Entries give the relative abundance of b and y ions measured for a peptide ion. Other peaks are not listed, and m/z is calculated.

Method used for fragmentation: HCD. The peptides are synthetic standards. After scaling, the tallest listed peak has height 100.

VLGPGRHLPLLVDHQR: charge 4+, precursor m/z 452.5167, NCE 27
147.417 1 y3+++
175.119 5 y1
213.160 12 b2
220.622 5 y3++
270.181 1 b3
278.135 2 y4++
303.178 2 y2
326.522 2 y8+++
327.670 3 y5++
359.211 2 b7++
384.212 4 y6++
415.753 4 b8++
424.255 1 b5
440.236 12 y3
440.754 2 y7++
464.280 1 b9++
489.280 29 y8++
502.296 1 b14+++
513.295 12 y13+++
520.822 5 b10++
532.302 100 y14+++
545.822 2 y9++
555.263 14 y4
569.997 33 y15+++
577.364 2 b11++
614.352 1 y10++
654.332 18 y5
684.411 1 b13++
717.415 3 b7
720.913 1 y12++
767.416 13 y6
769.439 3 y13++
797.950 1 y14++
830.500 1 b8
880.500 3 y7
977.553 7 y8
1040.636 1 b10

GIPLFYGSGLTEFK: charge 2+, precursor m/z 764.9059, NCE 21
147.113 4 y1
171.113 2 b2
268.166 12 b3
294.181 11 y2
381.250 15 b4
423.224 3 y3
524.271 6 y4
528.318 37 b5
637.356 2 y5
679.853 100 y12++
691.381 23 b6
694.377 7 y6
748.403 4 b7
781.409 7 y7
835.435 3 b8
838.430 39 y8
1001.494 52 y9
1005.540 3 b10
1106.588 1 b11
1148.562 28 y10
1235.631 4 b12
1261.646 2 y11
1382.699 2 b13

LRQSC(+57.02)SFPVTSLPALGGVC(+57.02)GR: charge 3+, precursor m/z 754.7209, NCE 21
392.171 2 y3
440.211 2 b7++
443.732 42 y9++
488.737 5 b8++
491.239 1 y4
500.274 3 y10++
538.271 7 b9++
548.261 8 y5
588.795 9 b10++
594.314 2 y12++
605.282 22 y6
632.311 7 b11++
645.314 1 b5
688.853 9 b12++
692.374 4 y14++
718.366 7 y7
737.380 4 b13++
772.898 6 b14++
789.404 4 y8
829.440 7 b15++
857.951 3 b16++
879.414 12 b7
886.456 100 y9
886.462 100 b17++
999.540 2 y10
1075.535 4 b9
1086.572 2 y11
1187.620 2 y12
1263.615 3 b11
1376.699 15 b12

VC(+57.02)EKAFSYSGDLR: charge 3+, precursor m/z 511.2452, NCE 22
175.119 2 y1
260.106 24 b2
274.145 20 y5++
288.203 50 y2
355.677 15 y6++
368.178 6 b6++
389.149 3 b3
399.193 3 y7++
411.694 10 b7++
460.251 45 y4
472.727 2 y8++
493.226 14 b8++
517.244 2 b4
536.742 11 b9++
547.283 92 y5
565.253 2 b10++
572.293 5 y10++
588.281 4 b5
622.766 18 b11++
636.815 58 y11++
710.347 20 y6
716.830 100 y12++
735.349 11 b6
797.379 12 y7
822.381 23 b7
944.447 2 y8
985.445 13 b8
1015.484 3 y9